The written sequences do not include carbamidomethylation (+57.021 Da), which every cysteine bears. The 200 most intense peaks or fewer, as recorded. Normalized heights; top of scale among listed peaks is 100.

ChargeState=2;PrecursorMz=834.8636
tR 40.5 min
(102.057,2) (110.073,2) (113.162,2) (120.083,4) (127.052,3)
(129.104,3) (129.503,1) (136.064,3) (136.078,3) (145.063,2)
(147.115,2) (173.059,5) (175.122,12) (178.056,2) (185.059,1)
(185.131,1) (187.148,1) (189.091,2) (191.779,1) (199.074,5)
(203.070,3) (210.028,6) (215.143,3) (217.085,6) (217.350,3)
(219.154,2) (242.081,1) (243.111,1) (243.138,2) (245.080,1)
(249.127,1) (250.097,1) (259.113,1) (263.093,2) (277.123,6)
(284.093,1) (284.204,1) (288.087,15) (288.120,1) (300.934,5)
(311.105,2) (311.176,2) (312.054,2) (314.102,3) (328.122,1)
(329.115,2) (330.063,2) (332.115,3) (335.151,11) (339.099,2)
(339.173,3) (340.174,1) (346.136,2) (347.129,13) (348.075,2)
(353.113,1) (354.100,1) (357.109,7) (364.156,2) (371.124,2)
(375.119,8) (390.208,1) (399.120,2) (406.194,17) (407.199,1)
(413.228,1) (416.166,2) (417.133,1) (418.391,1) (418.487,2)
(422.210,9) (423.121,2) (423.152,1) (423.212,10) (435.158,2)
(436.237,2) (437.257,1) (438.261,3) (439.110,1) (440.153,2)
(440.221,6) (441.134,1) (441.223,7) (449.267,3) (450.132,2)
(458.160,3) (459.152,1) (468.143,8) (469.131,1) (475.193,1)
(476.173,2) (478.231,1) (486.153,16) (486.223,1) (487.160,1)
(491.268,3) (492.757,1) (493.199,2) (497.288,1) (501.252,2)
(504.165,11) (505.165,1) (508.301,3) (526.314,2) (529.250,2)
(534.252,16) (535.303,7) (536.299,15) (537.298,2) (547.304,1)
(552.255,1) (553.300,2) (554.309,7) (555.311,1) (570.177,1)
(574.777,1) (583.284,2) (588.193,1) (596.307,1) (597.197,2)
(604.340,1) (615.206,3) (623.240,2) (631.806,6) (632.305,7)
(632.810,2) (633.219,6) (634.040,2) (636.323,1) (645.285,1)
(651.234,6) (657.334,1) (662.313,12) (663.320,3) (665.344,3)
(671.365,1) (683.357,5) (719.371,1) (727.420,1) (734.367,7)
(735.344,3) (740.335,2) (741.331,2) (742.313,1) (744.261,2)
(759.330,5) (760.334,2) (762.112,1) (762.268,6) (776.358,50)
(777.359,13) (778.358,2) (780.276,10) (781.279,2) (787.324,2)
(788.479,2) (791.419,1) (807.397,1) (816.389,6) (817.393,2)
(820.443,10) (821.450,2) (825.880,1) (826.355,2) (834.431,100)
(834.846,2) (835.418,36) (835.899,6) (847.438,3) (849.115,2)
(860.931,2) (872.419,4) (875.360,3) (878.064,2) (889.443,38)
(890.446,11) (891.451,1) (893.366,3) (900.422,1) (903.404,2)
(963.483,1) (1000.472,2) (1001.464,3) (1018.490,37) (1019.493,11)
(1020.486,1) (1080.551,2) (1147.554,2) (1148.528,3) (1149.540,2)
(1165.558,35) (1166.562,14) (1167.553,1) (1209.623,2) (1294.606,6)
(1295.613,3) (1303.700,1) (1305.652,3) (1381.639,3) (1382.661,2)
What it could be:
#1 N[Deamidated]GDSEFEINQQACR (99%)
Source protein: Chromosome partition protein Smc (smc, A0A2X0QQ28); Position in protein: 107-120; Organism: Brochothrix thermosphacta; Neutral mass: 1667.713 Da; Order not shown by the fragments: N1-G2
Labelled peaks: 175.122 y1+ +R, 335.151 y2+ +C, 406.194 y3+ +A, 534.252 y4+ +Q, 662.313 y5+ +Q, 776.358 y6+ +N, 889.443 y7+ +I, 1018.490 y8+ +E, 1165.558 y9+ +F, 583.284 y9++, 1294.606 y10+ +E, 1381.639 y11+ +S, 173.059 b2+ +N[Deamidated]G, 288.087 b3+ +D, 375.119 b4+ +S, 504.165 b5+ +E, 651.234 b6+ +F, 780.276 b7+ +E, 893.366 b8+ +I, 645.285 y5-NH3+, 759.330 y6-NH3+, 872.419 y7-NH3+, 1000.472 y8-H2O+, 1001.464 y8-NH3+, 1147.554 y9-H2O+, 1148.528 y9-NH3+, 574.777 y9-NH3++, 357.109 b4-H2O+, 486.153 b5-H2O+, 633.219 b6-H2O+, 762.268 b7-H2O+, 875.360 b8-H2O+, 145.063 a2+, 476.173 a5+, 623.240 a6+, 826.355 p-NH3++, 185.059 DS-H2O internal, 189.091 SE-CO internal, 199.074 SE-H2O internal, 203.070 DS internal, 215.143 EI-CO internal, 217.085 SE internal, 243.111 NQ internal, 243.138 EI internal, 249.127 EF-CO internal, 259.113 EF-H2O internal, 277.123 EF internal, 314.102 DSE-H2O internal, 332.115 DSE internal, 364.156 SEF internal, 390.208 FEI internal, 493.199 SEFE internal, 102.057 E immonium, 120.083 F immonium, 407.199 y3+ isotope, 487.160 b5-H2O+ isotope, 505.165 b5+ isotope, 663.320 y5+ isotope, 760.334 y6-NH3+ isotope, 777.359 y6+ isotope, 778.358 y6+ 2nd isotope, 781.279 b7+ isotope, 890.446 y7+ isotope, 891.451 y7+ 2nd isotope, 1019.493 y8+ isotope, 1149.540 y9-NH3+ isotope, 1166.562 y9+ isotope, 1295.613 y10+ isotope

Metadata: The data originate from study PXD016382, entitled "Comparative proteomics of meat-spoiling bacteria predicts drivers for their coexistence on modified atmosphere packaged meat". Sample details: material: bacterial cells; medium: meat simulation medium; time: exponential growth phase. Proteins were cut into peptides with trypsin. Instrument and fragmentation method: Q Exactive HF-X, HCD.